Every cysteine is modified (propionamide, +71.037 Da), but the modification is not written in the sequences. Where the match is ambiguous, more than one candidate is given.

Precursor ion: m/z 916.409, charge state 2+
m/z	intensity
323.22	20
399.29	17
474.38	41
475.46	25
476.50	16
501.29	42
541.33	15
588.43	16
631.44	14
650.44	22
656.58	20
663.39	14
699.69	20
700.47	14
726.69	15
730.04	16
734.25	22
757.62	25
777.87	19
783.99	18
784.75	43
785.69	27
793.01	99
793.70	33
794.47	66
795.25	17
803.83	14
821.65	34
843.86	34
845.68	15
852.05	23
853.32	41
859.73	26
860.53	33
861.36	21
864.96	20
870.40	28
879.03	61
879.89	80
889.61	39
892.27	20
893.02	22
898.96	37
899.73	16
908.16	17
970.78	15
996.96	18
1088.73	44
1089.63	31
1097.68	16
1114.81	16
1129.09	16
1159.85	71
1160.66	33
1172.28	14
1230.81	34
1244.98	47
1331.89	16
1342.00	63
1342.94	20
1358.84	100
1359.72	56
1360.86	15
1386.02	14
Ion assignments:
* 474.38 = y5
* 588.43 = y6 +N
* 845.68 = y8 +EK
* 1088.73 = y10 +DQ
* 1159.85 = y11 +A
* 1230.81 = y12 +A
* 1331.89 = y13 +T
* 794.47 = y16++ +GQA
* 501.29 = b5
* 859.73 = b9
* 1244.98 = b12 +QEK
* 1358.84 = b13 +N
* 821.65 = b16++ +PEG
* 656.58 = b7-NH3
* 726.69 = b8-H2O
* 970.78 = b10-NH3
* 1089.63 = y10 M+1
* 1160.66 = y11 M+1
* 1359.72 = b13 M+1
Hits:
1) MIGQATAADQEKNPEGDG, very high, 99%
Formula: C73H118N22O31S
Calculated monoisotopic mass: 1830.8054 Da
Intensity explained: 38%
Bond coverage: 10 of 17
From protein: Protein AF1q (MLLT11, Q13015)
Organism: Homo sapiens
Neutral mass: 1830.803 Da
Specificity: one end was not made by the enzyme
Residues the ladder does not order: M1-I2, G3-A5, E11-K12, P14-G16, D17-G18

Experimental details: The sample is from Homo sapiens. Experimental condition: material: neurons. Proteins were cut into peptides with trypsin. Run on LTQ Orbitrap Velos, fragmented with CID. Expect fragment mass errors of up to 0.5 m/z.